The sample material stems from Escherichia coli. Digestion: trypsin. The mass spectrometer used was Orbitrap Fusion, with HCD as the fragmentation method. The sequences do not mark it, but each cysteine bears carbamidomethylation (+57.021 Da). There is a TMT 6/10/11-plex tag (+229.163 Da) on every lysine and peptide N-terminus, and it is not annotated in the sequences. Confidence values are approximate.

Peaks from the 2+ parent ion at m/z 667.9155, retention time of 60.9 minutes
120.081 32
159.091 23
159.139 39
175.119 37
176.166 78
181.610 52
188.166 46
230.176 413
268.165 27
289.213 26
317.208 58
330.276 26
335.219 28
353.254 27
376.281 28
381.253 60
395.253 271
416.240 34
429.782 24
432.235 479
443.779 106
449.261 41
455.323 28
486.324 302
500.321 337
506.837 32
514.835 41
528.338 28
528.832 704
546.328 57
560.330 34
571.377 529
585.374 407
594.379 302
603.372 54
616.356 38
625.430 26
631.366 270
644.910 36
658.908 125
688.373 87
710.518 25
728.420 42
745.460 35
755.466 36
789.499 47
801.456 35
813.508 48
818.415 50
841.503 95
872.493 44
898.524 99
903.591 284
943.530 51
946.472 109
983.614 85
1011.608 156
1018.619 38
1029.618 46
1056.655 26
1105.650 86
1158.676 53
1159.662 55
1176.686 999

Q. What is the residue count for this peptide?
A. 8 residues.

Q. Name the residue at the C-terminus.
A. Phenylalanine [F].

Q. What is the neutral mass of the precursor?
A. 1333.816 Da, the result of (m/z minus 1.00728) times 2.

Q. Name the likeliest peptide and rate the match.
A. {"SDKPLGLF": "99%"}

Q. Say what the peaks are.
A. imm F at 120.08 | a1 at 289.21 | b1 at 317.21 | internal PLGL at 381.25 | b2 at 432.24 | b4++ at 443.78 | b5++ at 500.32 | b6++ at 528.83 | y5 at 546.33 | b7++ at 585.37 | internal KPLG at 625.43 | parent-H2O++ at 658.91 | b3 at 789.50 | y6 at 903.59 | y7 at 1018.62 | b6 at 1056.66

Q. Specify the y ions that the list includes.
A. y5, y6 and y7.

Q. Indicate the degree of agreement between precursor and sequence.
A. That is an error of +11.5 ppm, since the calculated m/z is 667.9078.